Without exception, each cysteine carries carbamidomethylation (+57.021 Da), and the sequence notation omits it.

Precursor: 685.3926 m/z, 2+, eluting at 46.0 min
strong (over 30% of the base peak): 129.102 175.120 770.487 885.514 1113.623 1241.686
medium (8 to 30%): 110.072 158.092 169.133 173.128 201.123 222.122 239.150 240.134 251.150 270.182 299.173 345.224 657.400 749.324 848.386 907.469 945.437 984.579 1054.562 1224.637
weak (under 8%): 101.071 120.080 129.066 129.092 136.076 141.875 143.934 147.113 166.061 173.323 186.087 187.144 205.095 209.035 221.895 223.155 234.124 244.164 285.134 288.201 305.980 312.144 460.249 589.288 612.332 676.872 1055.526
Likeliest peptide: KQEVDLQQLIR (very high, 99%)
Modified residues: none
Chemical formula: C59H104N18O19
Monoisotopic mass: 1368.7725 Da
Mass error: -1.4 ppm
Bond coverage: 8 of 10
Neutral mass: 1368.771 Da
Stretches of unproven order: Q7-L9
Labelled peaks:
1113.623  y9
885.514  y7
770.487  y6
175.120  y1
1241.686  y10
984.579  y8
158.092  y1-17
657.400  y5
1224.637  y10-17
240.134  b2-17
239.150  b2-18
101.071  Imm-Q
612.332  y10-18^2
676.872  prec-17^2
288.201  y2

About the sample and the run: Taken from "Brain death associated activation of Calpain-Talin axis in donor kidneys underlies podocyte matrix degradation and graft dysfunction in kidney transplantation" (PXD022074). Sample origin: Homo sapiens. Experimental condition: run type: fraction series; material: kidney cortex biopsy, pooled; fraction: gel slice 12. Protein cleavage by trypsin. Which instrument? Q Exactive HF.